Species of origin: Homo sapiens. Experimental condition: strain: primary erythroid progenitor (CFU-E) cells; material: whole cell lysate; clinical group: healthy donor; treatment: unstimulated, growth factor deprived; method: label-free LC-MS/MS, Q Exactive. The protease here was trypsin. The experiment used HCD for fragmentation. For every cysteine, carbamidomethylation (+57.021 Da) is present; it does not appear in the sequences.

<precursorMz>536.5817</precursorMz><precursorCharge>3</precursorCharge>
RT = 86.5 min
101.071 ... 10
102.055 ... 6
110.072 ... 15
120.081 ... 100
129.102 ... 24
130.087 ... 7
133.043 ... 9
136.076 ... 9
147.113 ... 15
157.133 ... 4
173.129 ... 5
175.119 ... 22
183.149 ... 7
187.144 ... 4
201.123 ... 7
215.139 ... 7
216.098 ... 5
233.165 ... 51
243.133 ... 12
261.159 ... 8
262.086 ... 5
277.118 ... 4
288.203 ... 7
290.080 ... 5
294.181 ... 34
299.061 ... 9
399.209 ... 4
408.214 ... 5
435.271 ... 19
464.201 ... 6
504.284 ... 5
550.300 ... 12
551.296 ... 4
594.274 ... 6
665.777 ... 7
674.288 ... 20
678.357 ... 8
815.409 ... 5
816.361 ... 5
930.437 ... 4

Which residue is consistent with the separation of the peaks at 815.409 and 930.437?
The interval measures 115.028 and matches aspartate (D), residue mass 115.027.

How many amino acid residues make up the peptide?
12 residues.

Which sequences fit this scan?
FICEQDHQN[+0.9840]FLR
Estimated probability: 95%

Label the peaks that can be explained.
immonium Q at 101.071, immonium E at 102.055, immonium H at 110.072, immonium F at 120.081, immonium C(cam) at 133.043, y1 at 175.119, a2 at 233.165, b2 at 261.159, int(CE-CO) at 262.086, y2 at 288.203, int(CE) at 290.080, y6++ at 408.214, y3 at 435.271, y4 at 550.300, y9++ at 594.274, y10-NH3++ at 665.777, y10++ at 674.288, y5 at 678.357, y6 at 815.409, y7 at 930.437

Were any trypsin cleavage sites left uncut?
Missed cleavages: none.

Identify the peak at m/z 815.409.
m/z 815.409 is identified as y6, representing the last 6 residues (HQNFLR), charge 1+.